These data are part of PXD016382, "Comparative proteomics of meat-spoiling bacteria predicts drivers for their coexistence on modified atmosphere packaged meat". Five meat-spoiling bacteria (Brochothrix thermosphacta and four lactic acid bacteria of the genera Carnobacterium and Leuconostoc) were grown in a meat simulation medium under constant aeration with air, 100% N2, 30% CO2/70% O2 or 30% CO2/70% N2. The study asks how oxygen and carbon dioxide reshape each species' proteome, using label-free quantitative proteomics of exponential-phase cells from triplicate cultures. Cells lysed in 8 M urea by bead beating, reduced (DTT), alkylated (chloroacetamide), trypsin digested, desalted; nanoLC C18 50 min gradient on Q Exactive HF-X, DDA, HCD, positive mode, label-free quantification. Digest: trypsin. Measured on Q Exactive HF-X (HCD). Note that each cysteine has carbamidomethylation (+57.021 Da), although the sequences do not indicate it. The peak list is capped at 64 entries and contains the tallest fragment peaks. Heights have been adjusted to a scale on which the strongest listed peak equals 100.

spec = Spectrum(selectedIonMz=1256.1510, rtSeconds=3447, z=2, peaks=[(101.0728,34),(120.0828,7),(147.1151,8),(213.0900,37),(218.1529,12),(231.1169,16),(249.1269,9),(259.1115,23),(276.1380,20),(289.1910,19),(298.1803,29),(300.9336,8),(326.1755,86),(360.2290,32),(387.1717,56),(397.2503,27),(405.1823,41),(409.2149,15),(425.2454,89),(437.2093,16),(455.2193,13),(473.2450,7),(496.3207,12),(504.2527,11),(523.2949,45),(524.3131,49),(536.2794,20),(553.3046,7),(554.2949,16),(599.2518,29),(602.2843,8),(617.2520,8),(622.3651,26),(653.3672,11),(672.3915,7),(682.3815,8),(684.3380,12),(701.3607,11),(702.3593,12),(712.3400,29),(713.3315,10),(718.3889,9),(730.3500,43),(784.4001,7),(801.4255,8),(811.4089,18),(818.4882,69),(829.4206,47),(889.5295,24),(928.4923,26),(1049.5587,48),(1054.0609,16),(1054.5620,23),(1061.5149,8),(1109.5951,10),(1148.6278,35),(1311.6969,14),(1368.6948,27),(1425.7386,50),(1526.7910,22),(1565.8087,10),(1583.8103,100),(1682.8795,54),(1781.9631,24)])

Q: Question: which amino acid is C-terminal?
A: K (lysine).

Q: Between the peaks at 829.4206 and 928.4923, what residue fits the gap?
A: gap=99.0717; residue=valine (V); residue mass=99.0684

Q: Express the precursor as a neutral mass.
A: 2510.287 Da [(m/z − 1.00728) × 2].

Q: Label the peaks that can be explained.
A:
y1 +K 147.1151
y2 +A 218.1529
y3 +A 289.1910
y4 +A 360.2290
y5 +Y 523.2949
y6 +V 622.3651
y8 +PV 818.4882
y9 +A 889.5295
y10 +C 1049.5587
y11 +V 1148.6278
y12 +Y 1311.6969
y14 +GG 1425.7386
y15 +T 1526.7910
y16 +G 1583.8103
y17 +V 1682.8795
y18 +V 1781.9631
y21(2+) +PDI 1054.0609
b3 +EFQ 405.1823
b6 +PDI 730.3500
b7 +V 829.4206
b8 +V 928.4923
y16-18 1565.8087
b2-18 259.1115
b3-18 387.1717
b5-18 599.2518
b6-18 712.3400
b7-18 811.4089
a2 249.1269
a6 702.3593
a7 801.4255
internal-PD 213.0900
internal-FQ 276.1380
internal-PDI 326.1755
internal-PDIV 425.2454
internal-PDIVV 524.3131
imm(Q) 101.0728
imm(F) 120.0828
y21(2+) M+1 1054.5620

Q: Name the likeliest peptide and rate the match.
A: {"EFQPDIVVGTGGYVCAPVVYAAAK": "99%"}

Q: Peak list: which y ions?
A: y1, y2, y3, y4, y5, y6, y8, y9, y10, y11, y12, y14, y15, y16, y17, y18 and y21.